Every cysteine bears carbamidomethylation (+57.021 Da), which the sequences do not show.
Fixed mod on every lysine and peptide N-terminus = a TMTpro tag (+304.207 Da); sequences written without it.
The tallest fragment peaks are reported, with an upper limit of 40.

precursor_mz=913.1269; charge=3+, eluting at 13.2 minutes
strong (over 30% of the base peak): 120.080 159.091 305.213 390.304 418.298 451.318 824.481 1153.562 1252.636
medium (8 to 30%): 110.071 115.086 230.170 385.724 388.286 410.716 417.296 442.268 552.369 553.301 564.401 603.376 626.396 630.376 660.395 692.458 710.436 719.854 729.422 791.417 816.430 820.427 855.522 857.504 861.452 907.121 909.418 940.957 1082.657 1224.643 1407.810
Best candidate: LGQGCFGEVWMGTWNGTTK
Reliability: confident
Alternative assignments: nothing close
Calculated mass: 2736.3649 Da
Matched intensity: 61%
Bond coverage: 10 of 18
Protein: Tyrosine-protein kinase Yes (YES1, P07947)
Residues: 283-301
Order taken from the database: G2-Q3, F6-E8, W10-W14, G16-T17
Identified fragments:
y1: 451.318
y2: 552.369
y4: 710.436
y5: 824.481
b1: 418.298
b3: 603.376
b4: 660.395
b5: 820.427
b8: 1153.562
b9: 1252.636
a1: 390.304
precursor-H2O³⁺: 907.121
Imm-F: 120.080
Imm-W: 159.091
intact tag: 305.213

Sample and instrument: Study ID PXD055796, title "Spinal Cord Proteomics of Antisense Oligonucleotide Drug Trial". Organism of origin: Homo sapiens. Experimental condition: run type: fraction series; material: spinal cord tissue; extract: high-pH reversed-phase peptide fraction; fraction: 24. Digestion of the proteins employed trypsin. Acquired on Orbitrap Astral with HCD.